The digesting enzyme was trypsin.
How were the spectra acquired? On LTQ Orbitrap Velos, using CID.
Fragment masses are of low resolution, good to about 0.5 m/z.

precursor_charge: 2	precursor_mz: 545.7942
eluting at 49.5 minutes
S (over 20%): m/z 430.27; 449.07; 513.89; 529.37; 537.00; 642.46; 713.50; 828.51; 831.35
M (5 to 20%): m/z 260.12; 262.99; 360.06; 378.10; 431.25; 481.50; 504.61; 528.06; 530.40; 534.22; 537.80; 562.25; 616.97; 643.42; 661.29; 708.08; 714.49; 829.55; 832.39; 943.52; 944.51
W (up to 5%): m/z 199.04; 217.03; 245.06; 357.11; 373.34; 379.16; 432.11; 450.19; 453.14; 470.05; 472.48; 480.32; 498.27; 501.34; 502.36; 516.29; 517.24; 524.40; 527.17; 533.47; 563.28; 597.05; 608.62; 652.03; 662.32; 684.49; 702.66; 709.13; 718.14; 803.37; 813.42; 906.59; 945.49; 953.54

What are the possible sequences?
M(+15.99)DDAIVGILK (confident)

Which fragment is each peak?
b2-H2O+ at 245.06; y2+ at 260.12; b2+ at 262.99; b3-H2O+ at 360.06; y3+ at 373.34; b3+ at 378.10; b3+ 13C at 379.16; y4+ at 430.27; y4+ 13C at 431.25; b4+ at 449.07; b4+ 13C at 450.19; y5+ at 529.37; y5+ 13C at 530.40; a5+ at 534.22; prec-H2O++ at 537.00; b5+ at 562.25; b5+ 13C at 563.28; y6+ at 642.46; y6+ 13C at 643.42; b6+ at 661.29; b6+ 13C at 662.32; y7+ at 713.50; y7+ 13C at 714.49; a8+ at 803.37; b8-H2O+ at 813.42; y8+ at 828.51; y8+ 13C at 829.55; b8+ at 831.35; b8+ 13C at 832.39; y9+ at 943.52; b9+ at 944.51; b9+ 13C at 945.49

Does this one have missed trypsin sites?
Missed cleavages: none.